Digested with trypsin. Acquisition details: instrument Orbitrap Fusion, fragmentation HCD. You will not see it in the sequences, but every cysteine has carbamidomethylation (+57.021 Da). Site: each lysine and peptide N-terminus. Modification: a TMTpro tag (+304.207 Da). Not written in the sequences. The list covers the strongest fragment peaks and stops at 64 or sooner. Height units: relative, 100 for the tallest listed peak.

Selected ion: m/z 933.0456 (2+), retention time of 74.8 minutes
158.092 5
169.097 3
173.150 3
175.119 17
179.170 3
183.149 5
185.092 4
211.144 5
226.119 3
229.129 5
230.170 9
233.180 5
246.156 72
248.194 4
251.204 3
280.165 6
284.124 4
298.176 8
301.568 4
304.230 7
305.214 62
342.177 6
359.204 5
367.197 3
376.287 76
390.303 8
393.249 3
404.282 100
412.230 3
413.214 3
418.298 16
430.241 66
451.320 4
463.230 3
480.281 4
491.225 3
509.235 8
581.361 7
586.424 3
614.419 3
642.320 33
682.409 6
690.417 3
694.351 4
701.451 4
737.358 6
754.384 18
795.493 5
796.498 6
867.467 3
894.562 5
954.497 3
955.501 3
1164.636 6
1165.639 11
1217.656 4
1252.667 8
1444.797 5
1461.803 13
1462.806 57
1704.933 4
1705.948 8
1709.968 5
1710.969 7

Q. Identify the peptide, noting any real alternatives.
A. VPLSPLSLPAGPADAR
Probability: 99%

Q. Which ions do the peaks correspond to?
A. 158.092 is y1-NH3, 169.097 is internal PA, 175.119 is y1, 183.149 is internal PL-CO, 185.092 is internal SP, 211.144 is internal PL, 226.119 is internal PAG, 229.129 is y2-NH3, 246.156 is y2, 280.165 is internal PLS-H2O, 284.124 is internal PAD, 298.176 is internal PLS, 305.214 is whole tag, 376.287 is a1, 404.282 is b1, 509.235 is internal PAGPAD, 586.424 is a3, 614.419 is b3, 701.451 is b4, 737.358 is y8-NH3, 754.384 is y8, 867.467 is y9, 954.497 is y10, 955.501 is y10 M+1, 1164.636 is y12, 1461.803 is y15
Likely co-fragmented peptide: LYTLVLTDPDAPSR, 2+, precursor 933.02. Ions: 359.204 is y3, 430.241 is y4, 581.361 is b2, 642.320 is y6, 682.409 is b3, 795.493 is b4, 894.562 is b5